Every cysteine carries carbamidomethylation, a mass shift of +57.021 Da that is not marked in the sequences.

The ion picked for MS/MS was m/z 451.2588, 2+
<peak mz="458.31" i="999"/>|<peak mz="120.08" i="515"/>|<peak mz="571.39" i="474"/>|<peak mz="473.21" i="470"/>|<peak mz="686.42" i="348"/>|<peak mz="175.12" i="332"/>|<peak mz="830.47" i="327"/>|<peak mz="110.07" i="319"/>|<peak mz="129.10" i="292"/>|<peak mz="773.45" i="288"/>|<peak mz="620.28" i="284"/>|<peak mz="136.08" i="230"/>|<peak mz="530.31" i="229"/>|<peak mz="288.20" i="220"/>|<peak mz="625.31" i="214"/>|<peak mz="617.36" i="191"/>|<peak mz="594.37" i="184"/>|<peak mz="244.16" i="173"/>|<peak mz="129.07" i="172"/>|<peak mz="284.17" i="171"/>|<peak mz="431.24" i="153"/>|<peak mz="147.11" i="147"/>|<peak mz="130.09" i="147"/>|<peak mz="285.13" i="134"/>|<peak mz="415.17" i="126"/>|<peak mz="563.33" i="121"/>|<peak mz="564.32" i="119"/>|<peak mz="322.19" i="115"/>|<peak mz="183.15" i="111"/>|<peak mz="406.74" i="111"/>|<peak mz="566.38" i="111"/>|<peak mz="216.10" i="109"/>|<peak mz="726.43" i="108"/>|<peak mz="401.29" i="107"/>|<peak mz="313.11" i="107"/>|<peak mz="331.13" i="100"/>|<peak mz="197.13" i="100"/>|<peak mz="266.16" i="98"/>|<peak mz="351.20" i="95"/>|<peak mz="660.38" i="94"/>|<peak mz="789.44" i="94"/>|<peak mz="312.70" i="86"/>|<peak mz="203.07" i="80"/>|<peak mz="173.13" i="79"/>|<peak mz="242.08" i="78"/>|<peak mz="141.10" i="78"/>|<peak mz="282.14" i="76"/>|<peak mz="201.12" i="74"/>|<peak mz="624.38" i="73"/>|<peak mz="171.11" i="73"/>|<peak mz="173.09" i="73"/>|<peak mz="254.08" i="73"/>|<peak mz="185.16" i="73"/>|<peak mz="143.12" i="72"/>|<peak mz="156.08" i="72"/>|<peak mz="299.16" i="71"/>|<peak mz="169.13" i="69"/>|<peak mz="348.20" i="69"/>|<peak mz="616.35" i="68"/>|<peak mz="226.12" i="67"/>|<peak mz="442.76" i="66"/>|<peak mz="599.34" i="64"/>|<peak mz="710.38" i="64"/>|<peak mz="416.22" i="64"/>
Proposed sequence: AGSDLGLIR
Confidence: 50%
Could also be: AGSDLGIIR, probability 50%
I/L variants: identical fragment masses.
Measured neutral mass: 900.503 Da
Peaks accounted for, assuming the first: 129.07 b2, 175.12 y1, 216.10 b3, 288.20 y2, 313.11 b4-H2O, 331.13 b4, 401.29 y3, 406.74 y8-H2O^2+, 458.31 y4, 571.39 y5, 686.42 y6, 773.45 y7, 830.47 y8

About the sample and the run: Cleaved with trypsin. Instrument: LTQ Orbitrap; fragmentation: HCD.